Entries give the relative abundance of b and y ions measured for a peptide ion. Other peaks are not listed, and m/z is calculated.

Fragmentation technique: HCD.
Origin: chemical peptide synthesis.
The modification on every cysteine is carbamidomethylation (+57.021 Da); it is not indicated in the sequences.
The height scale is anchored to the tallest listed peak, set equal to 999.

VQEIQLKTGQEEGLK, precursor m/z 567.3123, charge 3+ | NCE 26
147.1128 60 y1
228.1343 250 b2
357.1768 80 b3
446.2609 20 y4
495.2667 30 y9 2+
615.8381 80 y11 2+
672.3801 200 y12 2+
703.3621 20 y6
736.9014 999 y13 2+
760.3835 70 y7
800.9307 320 y14 2+
861.4312 100 y8
989.5262 60 y9
1102.6102 40 y10

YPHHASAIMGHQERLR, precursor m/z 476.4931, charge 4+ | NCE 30
175.1190 70 y1
261.1234 70 b2
268.1242 40 b4 2+
280.1596 20 y6 3+
299.1667 20 y7 3+
303.6428 40 b5 2+
342.8469 50 y8 3+
347.1588 50 b6 2+
351.2063 10 y5 2+
380.5416 50 y9 3+
382.6774 50 b7 2+
398.1823 20 b3
404.2206 10 y10 3+
419.7357 70 y6 2+
439.2194 20 b8 2+
444.3041 30 y3
448.2465 470 y7 2+
502.5966 260 y13 3+
513.7667 999 y8 2+
535.2412 40 b4
548.2830 340 y14 3+
570.3088 270 y9 2+
580.6339 370 y15 3+
605.8273 230 y10 2+
649.3433 270 y11 2+
684.8619 360 y12 2+
753.3914 509 y13 2+
764.3475 110 b7
877.4315 40 b8

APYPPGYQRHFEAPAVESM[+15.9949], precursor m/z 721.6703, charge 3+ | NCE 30
166.0532 749 y1
169.0972 300 b2
253.0853 999 y2
332.1605 130 b3
382.1279 70 y3
429.2133 70 b4
481.1963 30 y4
584.2883 60 b10 2+
649.2861 50 y6
657.8226 20 b11 2+
720.3232 10 y7
722.3439 130 b12 2+
757.8624 250 b13 2+
806.3888 70 b14 2+
841.9073 360 b15 2+
867.8989 30 y15 2+
891.4415 210 b16 2+
916.4252 170 y16 2+
955.9628 230 b17 2+
997.9569 30 y17 2+
999.4789 60 b18 2+
1167.5695 10 b10
1443.6804 20 b12
1514.7175 40 b13

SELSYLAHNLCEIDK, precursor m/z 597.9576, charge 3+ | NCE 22
147.1128 10 y1
217.0819 420 b2
330.1660 70 b3
417.1980 20 b4
514.7451 10 y8 2+
550.2637 40 y9 2+
606.8057 60 y10 2+
664.2971 10 y5
688.3373 140 y11 2+
731.8534 509 y12 2+
788.3954 999 y13 2+
852.9167 20 y14 2+

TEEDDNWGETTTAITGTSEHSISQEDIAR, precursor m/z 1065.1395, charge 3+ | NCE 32
175.1190 173 y1
231.0975 715 b2
359.2401 358 y3
360.1401 148 b3
590.1940 185 b5
686.3286 197 y12 2+
704.2369 148 b6
731.3682 160 y6
765.3632 284 y14 2+
815.8870 666 y15 2+
818.4003 715 y7
872.4290 419 y16 2+
907.9476 259 y17 2+
931.4843 308 y8
958.4714 321 y18 2+
1008.9952 493 y19 2+
1018.5164 752 y9
1059.5190 407 y20 2+
1124.0404 271 y21 2+
1152.5511 999 y22 2+
1155.5753 382 y10
1245.5908 333 y23 2+
1284.6179 160 y11
1371.6499 321 y12
1472.6976 197 y13
1529.7190 641 y14
1630.7667 888 y15
1743.8508 185 y16
1814.8879 136 y17

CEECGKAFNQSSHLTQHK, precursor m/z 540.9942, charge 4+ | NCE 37
147.1128 749 y1
284.1717 759 y2
290.0805 999 b2
382.2141 310 y6 2+
419.1231 360 b3
425.7301 90 y7 2+
469.2462 210 y8 2+
513.2780 869 y4
533.2755 110 y9 2+
581.6179 320 y15 3+
590.2969 240 y10 2+
624.6321 130 y16 3+
626.3621 729 y5
663.8311 410 y11 2+
699.3497 529 y12 2+
763.4210 480 y6
791.9079 230 y14 2+
850.4530 400 y7
937.4850 380 y8
1179.5865 80 y10

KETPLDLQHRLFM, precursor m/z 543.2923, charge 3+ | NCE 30
150.0583 230 y1
258.1448 115 b2
297.1267 154 y2
352.1891 230 y5 2+
359.1925 154 b3
399.2238 38 b7 2+
416.2184 77 y6 2+
456.2453 38 b4
472.7604 423 y7 2+
530.2739 115 y8 2+
566.3119 269 y4
569.3293 77 b5
586.8159 77 y9 2+
609.8331 115 b10 2+
635.3423 922 y10 2+
666.3751 192 b11 2+
684.3563 538 b6
685.8661 999 y11 2+
703.3708 807 y5
739.9094 192 b12 2+
750.3874 577 y12 2+
797.4404 154 b7
831.4294 307 y6
944.5135 77 y7
1059.5404 115 y8
1269.6772 38 y10

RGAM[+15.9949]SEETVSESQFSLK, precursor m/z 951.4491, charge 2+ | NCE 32
147.1128 916 y1
260.1969 666 y2
347.2289 999 y3
439.6873 166 b8 2+
489.2215 83 b9 2+
494.2973 666 y4
532.7375 166 b10 2+
597.2588 166 b11 2+
622.3559 166 y5
640.7748 166 b12 2+
648.2770 166 b6
709.3879 500 y6
777.3196 250 b7
778.3383 250 b14 2+
838.4305 83 y7
878.3672 333 b8
925.4625 333 y8
977.4357 916 b9
1064.4677 250 b10
1193.5103 500 b11
1280.5424 333 b12
1408.6010 333 b13
1555.6693 166 b14
1642.7013 166 b15
1755.7854 83 b16

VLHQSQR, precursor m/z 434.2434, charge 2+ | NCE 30
175.1190 60 y1
213.1598 40 b2
328.1672 999 y5 2+
350.2187 110 b3
384.7092 210 y6 2+
390.2096 150 y3
518.2681 420 y4
655.3270 420 y5
768.4111 50 y6

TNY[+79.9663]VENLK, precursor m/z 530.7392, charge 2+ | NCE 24
147.1128 130 y1
216.0979 430 b2
260.1969 80 y2
374.2398 150 y3
459.1275 280 b3
480.2153 430 y7 2+
503.2824 300 y4
558.1960 80 b4
602.3508 380 y5
687.2385 40 b5
801.2815 30 b6
845.3804 999 y6
914.3655 50 b7
959.4234 180 y7

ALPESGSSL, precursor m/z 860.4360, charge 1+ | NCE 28
219.1339 10 y2
411.2238 20 b4
450.2195 90 y5
498.2558 20 b5
555.2773 20 b6
579.2620 10 y6
642.3093 40 b7
676.3148 999 y7
729.3414 30 b8
789.3989 20 y8

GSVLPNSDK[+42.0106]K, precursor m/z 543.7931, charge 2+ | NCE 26
244.1292 290 b3
317.2183 50 y2
357.2133 80 b4
365.6901 170 y6 2+
422.2322 120 y7 2+
519.2773 20 y4
633.3203 30 y5
730.3730 999 y6
843.4570 130 y7
942.5255 10 y8

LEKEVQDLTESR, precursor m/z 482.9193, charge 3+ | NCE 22
243.1339 141 b2
246.6243 90 y4 2+
262.1510 77 y2
300.1736 13 b5 2+
303.1663 64 y5 2+
360.6798 26 y6 2+
364.2029 154 b6 2+
391.1936 269 y3
421.7163 333 b7 2+
424.7090 38 y7 2+
474.2433 26 y8 2+
478.2584 154 b8 2+
492.2412 999 y4
500.2715 26 b4
528.7822 77 b9 2+
599.3399 64 b5
602.8120 435 y10 2+
605.3253 179 y5
667.3333 307 y11 2+
720.3522 346 y6
727.3985 38 b6
842.4254 346 b7
955.5095 38 b8